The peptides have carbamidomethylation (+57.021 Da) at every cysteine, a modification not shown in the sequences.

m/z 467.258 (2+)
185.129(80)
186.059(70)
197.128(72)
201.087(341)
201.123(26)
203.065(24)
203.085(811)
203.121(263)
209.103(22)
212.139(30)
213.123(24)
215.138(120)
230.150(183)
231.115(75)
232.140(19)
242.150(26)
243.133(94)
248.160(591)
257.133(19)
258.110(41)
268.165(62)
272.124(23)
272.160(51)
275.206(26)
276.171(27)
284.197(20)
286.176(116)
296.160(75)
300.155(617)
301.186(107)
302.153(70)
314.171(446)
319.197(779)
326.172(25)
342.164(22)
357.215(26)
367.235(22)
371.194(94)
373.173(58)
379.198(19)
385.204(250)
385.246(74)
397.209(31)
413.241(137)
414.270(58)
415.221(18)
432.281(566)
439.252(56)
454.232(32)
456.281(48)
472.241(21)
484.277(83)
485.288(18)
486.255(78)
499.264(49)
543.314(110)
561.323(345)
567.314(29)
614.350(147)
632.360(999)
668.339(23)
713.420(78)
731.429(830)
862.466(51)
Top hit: AMVAEIATK
Confidence: 0.99
Not ruled out: n/a
Elemental formula: C40H72N10O13S
Calculated monoisotopic mass: 932.5001 Da
Backbone bonds with an ion: 7 of 8
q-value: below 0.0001
Measured neutral mass: 932.501 Da
Peak identities:
185.129	IA internal
201.087	AE internal
203.085	b2
203.121	MV-CO internal
215.138	EI-CO internal
230.150	y2-H2O
231.115	MV internal
243.133	EI internal
248.160	y2
268.165	IAT-H2O internal
272.160	y5-H2O²⁺
286.176	IAT internal
296.160	AEI-H2O internal
300.155	VAE internal
301.186	y3-H2O
302.153	b3
314.171	AEI internal
319.197	y3
357.215	y7-H2O²⁺
413.241	VAEI internal
414.270	y4-H2O
415.221	EIAT internal
432.281	y4
543.314	y5-H2O
561.323	y5
614.350	y6-H2O
632.360	y6
668.339	b7-H2O
713.420	y7-H2O
731.429	y7
862.466	y8

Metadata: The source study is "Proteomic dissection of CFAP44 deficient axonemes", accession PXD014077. Species: Leishmania mexicana MHOM/GT/2001/U1103. Conditions of this sample: strain: MHOM/GT/2001/U1103 Cas9 T7; material: flagellar skeletons (axonemes) of promastigotes; genotype: parental (Cas9 T7); extract: detergent- and salt-insoluble flagellar skeleton fraction. Digestion: trypsin. How were the spectra acquired? On Q Exactive, using HCD.